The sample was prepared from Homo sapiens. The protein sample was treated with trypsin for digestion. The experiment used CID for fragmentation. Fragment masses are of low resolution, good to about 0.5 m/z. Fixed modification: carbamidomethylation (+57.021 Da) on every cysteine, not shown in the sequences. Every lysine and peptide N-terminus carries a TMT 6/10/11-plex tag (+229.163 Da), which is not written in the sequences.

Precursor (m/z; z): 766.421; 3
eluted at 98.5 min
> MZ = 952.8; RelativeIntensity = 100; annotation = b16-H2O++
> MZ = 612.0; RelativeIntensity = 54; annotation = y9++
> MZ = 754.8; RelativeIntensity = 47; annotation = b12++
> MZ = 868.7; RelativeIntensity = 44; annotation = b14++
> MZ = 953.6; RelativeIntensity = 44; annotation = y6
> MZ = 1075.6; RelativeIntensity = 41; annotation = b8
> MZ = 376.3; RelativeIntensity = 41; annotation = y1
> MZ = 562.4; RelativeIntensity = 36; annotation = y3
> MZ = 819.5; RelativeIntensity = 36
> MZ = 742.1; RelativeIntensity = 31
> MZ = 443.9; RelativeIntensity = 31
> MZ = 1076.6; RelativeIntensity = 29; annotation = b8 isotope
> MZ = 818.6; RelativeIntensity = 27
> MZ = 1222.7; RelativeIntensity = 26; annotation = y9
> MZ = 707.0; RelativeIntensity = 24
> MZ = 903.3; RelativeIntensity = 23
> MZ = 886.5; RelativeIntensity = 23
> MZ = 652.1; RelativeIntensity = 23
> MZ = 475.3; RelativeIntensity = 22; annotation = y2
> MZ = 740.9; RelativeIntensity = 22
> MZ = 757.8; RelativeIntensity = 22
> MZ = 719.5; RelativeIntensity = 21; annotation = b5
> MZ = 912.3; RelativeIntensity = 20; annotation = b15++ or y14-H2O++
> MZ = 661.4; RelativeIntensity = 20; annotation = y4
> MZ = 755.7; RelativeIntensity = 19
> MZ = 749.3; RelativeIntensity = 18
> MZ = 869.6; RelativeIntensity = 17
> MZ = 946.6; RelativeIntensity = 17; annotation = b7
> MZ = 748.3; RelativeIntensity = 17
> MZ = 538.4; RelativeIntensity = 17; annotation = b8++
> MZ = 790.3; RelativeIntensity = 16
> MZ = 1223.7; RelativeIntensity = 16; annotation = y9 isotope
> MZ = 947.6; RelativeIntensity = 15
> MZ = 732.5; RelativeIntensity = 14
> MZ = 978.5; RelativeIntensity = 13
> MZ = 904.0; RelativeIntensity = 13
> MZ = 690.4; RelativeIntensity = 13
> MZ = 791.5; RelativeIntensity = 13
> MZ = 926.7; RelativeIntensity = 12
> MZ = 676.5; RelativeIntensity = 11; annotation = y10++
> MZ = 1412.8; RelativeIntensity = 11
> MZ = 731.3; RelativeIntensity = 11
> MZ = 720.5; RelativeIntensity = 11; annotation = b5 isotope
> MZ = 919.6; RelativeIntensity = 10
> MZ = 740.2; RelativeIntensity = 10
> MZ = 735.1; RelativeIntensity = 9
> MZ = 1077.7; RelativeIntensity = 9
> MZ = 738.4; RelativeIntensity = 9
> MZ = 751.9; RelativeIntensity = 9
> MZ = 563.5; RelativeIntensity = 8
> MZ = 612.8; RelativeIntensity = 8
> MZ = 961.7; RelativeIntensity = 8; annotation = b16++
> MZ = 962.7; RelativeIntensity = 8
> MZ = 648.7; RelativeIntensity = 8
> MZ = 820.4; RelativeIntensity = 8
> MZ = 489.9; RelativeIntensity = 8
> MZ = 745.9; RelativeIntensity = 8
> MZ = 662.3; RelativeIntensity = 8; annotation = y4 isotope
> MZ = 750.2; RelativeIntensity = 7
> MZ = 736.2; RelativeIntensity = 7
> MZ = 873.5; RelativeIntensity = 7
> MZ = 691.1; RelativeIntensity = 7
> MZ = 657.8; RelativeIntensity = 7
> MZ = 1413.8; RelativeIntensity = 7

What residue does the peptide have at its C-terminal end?
Lysine, written K.

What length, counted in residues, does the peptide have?
It contains 17 residues.

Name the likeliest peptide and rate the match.
GVAYVVQEPGDYEVSVK
Posterior probability: 0.99

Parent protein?
Filamin-A (FLNA, P21333), residues 2294 to 2310.